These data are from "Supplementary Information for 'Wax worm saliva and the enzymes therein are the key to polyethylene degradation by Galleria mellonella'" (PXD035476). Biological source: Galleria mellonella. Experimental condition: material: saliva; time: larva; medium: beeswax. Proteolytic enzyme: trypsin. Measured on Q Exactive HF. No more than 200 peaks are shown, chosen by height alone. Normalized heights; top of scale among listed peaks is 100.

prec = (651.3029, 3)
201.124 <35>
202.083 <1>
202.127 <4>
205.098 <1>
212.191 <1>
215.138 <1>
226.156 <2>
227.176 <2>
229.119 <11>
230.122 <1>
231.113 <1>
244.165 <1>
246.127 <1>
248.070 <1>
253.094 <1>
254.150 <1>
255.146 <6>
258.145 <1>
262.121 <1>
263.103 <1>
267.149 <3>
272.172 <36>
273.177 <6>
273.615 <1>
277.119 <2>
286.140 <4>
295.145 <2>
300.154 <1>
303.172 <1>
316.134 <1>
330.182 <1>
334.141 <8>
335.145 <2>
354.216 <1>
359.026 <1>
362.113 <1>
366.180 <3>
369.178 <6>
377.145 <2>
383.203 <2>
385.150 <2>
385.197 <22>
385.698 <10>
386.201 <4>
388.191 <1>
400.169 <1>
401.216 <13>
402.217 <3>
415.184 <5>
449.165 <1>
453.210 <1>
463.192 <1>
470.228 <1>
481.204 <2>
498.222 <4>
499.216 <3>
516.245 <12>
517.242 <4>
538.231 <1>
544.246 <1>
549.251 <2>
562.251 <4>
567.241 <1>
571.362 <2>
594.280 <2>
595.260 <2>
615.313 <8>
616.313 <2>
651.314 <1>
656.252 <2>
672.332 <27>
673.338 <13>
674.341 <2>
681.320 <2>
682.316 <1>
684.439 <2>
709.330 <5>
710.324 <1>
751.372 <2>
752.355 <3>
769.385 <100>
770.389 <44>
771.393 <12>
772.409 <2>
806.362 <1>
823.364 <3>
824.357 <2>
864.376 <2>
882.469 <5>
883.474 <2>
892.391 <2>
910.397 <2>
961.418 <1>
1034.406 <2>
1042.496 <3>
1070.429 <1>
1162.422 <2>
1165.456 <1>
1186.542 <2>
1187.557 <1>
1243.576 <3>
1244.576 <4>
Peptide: DIGEFFGGSC[Carbamidomethyl]LPGVDEPR 99%
Mods: carbamidomethylation on C10
Elemental formula: C85H126N22O29S
Share of listed intensity explained: 85%
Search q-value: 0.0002
Species: Galleria mellonella
Peaks accounted for: 769.385 [y7] | 770.389 [y7 13C] | 272.172 [y2] | 201.124 [a2] | 672.332 [y6] | 385.197 [y7^2+] | 401.216 [y3] | 673.338 [y6 13C] | 771.393 [y7 13C2] | 516.245 [y4] | 229.119 [b2] | 385.698 [y7^2+ 13C] | 615.313 [y5] | 334.141 [internal-GEF] | 369.178 [internal-PGVD] | 255.146 [y2-17] | 273.177 [y2 13C] | 882.469 [y8] | 415.184 [b4] | 202.127 [a2 13C] | 286.140 [b3] | 498.222 [internal-PGVDE] | 386.201 [y7^2+ 13C2] | 1244.576 [y12 13C] | 562.251 [b5] | 267.149 [internal-FF-28] | 1243.576 [y12] | 402.217 [y3 13C] | 752.355 [y7-17] | 1042.496 [y9] | 499.216 [y4-17] | 823.364 [b8] | 910.397 [b9] | 892.391 [b9-18] | 883.474 [y8 13C] | 616.313 [y5 13C] | 295.145 [internal-FF] | 674.341 [y6 13C2] | 383.203 [y3-18] | 335.145 [internal-GEF 13C] | 751.372 [y7-18] | 277.119 [internal-EF] | 1070.429 [b10] | 248.070 [internal-SC[Carbamidomethyl]] | 254.150 [internal-PGV] | 262.121 [internal-FGG] | 544.246 [b5-18] | 362.113 [internal-GGSC[Carbamidomethyl]] | 205.098 [internal-FG] | 300.154 [internal-IGE] | 202.083 [internal-GGS] | 258.145 [a3] | 230.122 [b2 13C]